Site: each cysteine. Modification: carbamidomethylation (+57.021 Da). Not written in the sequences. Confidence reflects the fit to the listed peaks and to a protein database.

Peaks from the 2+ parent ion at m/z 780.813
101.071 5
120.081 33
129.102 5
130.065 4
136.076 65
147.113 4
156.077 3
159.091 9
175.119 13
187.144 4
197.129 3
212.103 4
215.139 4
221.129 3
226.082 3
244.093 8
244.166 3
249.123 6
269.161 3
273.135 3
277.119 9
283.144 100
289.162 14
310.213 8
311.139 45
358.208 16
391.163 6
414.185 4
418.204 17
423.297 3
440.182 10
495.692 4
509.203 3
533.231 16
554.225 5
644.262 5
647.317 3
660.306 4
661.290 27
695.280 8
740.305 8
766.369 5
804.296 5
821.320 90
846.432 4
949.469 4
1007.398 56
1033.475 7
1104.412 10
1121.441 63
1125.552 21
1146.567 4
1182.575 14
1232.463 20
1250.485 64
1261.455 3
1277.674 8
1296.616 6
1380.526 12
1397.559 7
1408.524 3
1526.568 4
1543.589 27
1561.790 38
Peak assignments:
y1: 175.119
y2: 289.162
y3: 418.204
y4: 533.231
y5: 661.290
y6: 821.320
y7: 1007.398
y8: 1121.441
y9: 1250.485
y10: 1397.559
b2: 311.139
b3: 440.182
b4: 554.225
b5: 740.305
y5-NH3: 644.262
y6-NH3: 804.296
y7-NH3++: 495.692
y8-NH3: 1104.412
y10-NH3: 1380.526
a2: 283.144
int(EN-H2O): 226.082
int(EN): 244.093
int(FE-CO): 249.123
int(FE): 277.119
int(FEN): 391.163
imm(Q): 101.071
imm(F): 120.081
imm(Y): 136.076
imm(W): 159.091
Call: YFENWCQDENR (prob. 0.99)
Monoisotopic mass: 1559.6099 Da; Share of listed intensity explained: 73%; Backbone bonds with an ion: 10 of 10; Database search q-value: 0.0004

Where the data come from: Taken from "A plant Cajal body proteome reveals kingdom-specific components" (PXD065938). Biological source: Nicotiana benthamiana. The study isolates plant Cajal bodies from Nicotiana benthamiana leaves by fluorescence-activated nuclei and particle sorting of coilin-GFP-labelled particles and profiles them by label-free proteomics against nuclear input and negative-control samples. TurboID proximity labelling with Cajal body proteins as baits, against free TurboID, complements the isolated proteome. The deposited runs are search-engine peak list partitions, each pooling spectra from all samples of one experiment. Recorded for this sample: material: leaf nuclear fractions and isolated Cajal bodies; extract: fluorescence-activated sorted nuclei and particles, crosslink reversed; method: label-free, Orbitrap Exploris 480, top20 HCD; pooled peak list. Protein cleavage by trypsin. The software merged each recognised isotope cluster into one peak at charge 1.